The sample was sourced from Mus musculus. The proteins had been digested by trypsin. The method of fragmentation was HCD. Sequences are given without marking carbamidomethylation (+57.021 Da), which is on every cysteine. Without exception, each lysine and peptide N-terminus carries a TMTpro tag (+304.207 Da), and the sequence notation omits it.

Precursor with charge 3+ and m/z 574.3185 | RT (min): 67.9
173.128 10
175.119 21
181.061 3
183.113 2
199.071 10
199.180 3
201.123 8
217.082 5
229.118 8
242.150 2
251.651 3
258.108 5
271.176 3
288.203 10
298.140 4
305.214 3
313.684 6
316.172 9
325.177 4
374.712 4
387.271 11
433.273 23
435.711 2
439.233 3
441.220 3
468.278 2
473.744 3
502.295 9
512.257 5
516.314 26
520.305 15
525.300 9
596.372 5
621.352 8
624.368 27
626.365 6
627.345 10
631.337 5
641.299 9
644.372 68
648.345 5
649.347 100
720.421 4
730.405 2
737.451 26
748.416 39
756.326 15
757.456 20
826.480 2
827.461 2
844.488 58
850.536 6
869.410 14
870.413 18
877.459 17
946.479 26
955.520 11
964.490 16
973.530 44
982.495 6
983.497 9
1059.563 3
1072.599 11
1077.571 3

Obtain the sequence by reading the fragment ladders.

Taking the precursor at m/z 574.3185 with its charge of 3+, we get a neutral mass of 1719.934 Da.

The y series is read from the C-terminus and starts from water plus a proton (19.018):
y1 175.119: +156.101 = R
y2 288.203: +113.084 = L/I
y3 387.271: +99.068 = V
y4 516.314: +129.043 = E
y5 644.372: +128.058 = Q
y6 757.456: +113.084 = L/I
y7 844.488: +87.032 = S
y8 973.530: +129.042 = E
y9 1072.599: +99.069 = V
The gap from the last y ion to the whole peptide (MH+) is 648.34, which corresponds to an unread stretch

Reading the b ions from the N-terminus, with a proton (1.007) as the start:
b1 433.273: +432.266 = Q with the terminal +304.21
b2 520.305: +87.032 = S
b3 649.347: +129.042 = E
b4 748.416: +99.069 = V
b5 877.459: +129.043 = E
b6 964.490: +87.031 = S
b7 1077.571: +113.081 = L/I

Spectrum assigned to QSEVESIQEVLR (calc. 1719.933 Da). The steps do not tell L from I, so the letters chosen there are not shown by the ladders.

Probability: 0.99
Peak labels:
| m/z | ion |
|---|---|
| 175.119 | y1 +R |
| 288.203 | y2 +L |
| 387.271 | y3 +V |
| 516.314 | y4 +E |
| 644.372 | y5 +Q |
| 757.456 | y6 +I |
| 844.488 | y7 +S |
| 973.530 | y8 +E |
| 1072.599 | y9 +V |
| 433.273 | b1 +Q |
| 520.305 | b2 +S |
| 649.347 | b3 +E |
| 748.416 | b4 +V |
| 877.459 | b5 +E |
| 964.490 | b6 +S |
| 1077.571 | b7 +I |
| 271.176 | y2-17 |
| 626.365 | y5-18 |
| 627.345 | y5-17 |
| 313.684 | y5-18^2 |
| 826.480 | y7-18 |
| 827.461 | y7-17 |
| 955.520 | y8-18 |
| 502.295 | b2-18 |
| 631.337 | b3-18 |
| 730.405 | b4-18 |
| 946.479 | b6-18 |
| 1059.563 | b7-18 |
| 621.352 | a3 |
| 720.421 | a4 |
| 173.128 | internal-SI-28 |
| 183.113 | internal-SI-18 |
| 199.071 | internal-SE-18 |
| 201.123 | internal-SI |
| 217.082 | internal-SE |
| 229.118 | internal-EV |
| 242.150 | internal-IQ |
| 258.108 | internal-QE |
| 305.214 | intact tag |